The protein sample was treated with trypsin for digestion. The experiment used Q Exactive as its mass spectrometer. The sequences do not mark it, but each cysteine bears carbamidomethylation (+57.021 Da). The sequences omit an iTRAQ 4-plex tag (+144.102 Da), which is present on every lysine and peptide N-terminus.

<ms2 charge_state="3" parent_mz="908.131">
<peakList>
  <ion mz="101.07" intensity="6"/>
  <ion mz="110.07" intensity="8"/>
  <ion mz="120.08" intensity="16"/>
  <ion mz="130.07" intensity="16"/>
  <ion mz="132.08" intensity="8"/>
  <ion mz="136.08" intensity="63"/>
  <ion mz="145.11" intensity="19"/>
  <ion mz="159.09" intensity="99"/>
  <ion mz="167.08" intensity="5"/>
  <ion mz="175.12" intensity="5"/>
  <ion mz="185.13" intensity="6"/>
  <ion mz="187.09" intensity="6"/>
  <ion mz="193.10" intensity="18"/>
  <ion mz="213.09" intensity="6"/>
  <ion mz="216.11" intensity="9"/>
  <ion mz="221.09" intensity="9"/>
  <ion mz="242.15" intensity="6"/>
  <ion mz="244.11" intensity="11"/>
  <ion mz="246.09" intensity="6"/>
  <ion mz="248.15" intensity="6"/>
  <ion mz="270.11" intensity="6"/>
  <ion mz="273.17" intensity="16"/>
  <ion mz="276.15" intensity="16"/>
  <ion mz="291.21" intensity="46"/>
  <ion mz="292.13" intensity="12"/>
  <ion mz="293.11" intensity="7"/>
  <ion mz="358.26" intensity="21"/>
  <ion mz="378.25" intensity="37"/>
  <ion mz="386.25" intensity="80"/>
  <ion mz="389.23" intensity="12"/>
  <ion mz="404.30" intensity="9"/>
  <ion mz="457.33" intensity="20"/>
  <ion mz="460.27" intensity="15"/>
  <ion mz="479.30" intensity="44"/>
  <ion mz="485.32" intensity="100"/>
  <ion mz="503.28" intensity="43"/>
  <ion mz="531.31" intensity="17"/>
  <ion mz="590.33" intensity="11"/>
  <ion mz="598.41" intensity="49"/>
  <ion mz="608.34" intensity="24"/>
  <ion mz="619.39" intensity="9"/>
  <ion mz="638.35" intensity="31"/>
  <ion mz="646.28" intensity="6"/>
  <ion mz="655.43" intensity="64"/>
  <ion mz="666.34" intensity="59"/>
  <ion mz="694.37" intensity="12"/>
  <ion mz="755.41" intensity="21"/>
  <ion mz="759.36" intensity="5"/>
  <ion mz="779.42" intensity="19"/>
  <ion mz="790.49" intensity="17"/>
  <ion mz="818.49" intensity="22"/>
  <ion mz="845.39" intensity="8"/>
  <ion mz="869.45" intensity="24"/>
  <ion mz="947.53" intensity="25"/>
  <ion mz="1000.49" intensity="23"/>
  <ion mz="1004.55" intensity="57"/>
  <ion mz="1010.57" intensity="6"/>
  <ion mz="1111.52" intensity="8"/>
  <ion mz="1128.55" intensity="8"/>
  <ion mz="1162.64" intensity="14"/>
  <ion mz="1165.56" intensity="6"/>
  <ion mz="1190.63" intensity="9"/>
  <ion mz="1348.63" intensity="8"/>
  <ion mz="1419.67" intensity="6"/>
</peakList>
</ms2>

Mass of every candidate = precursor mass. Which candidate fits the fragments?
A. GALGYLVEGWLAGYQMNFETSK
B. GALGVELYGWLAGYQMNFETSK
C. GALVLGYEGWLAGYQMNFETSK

C, which is GALVLGYEGWLAGYQMNFETSK. Matched b and y fragment ions: 16 for A, 15 for B and 19 for C.

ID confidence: high, 99%
Assignments: 101.07: imm. Q, 120.08: imm. F, 136.08: imm. Y, 145.11: intact tag, 159.09: imm. W, 185.13: AL internal, 193.10: GY-CO internal, 216.11: GW-CO internal, 221.09: GY internal, 242.15: LAG internal, 244.11: GW internal, 246.09: MN internal, 273.17: b2, 291.21: y1, 292.13: YQ internal, 293.11: YE internal, 358.26: a3, 378.25: y2, 386.25: b3, 457.33: a4, 479.30: y3, 485.32: b4, 590.33: y4-H2O, 598.41: b5, 608.34: y4, 655.43: b6, 755.41: y5, 790.49: a7, 818.49: b7, 869.45: y6, 947.53: b8, 1000.49: y7, 1004.55: b9, 1111.52: y8-NH3, 1128.55: y8, 1162.64: a10, 1190.63: b10, 1348.63: y10, 1419.67: y11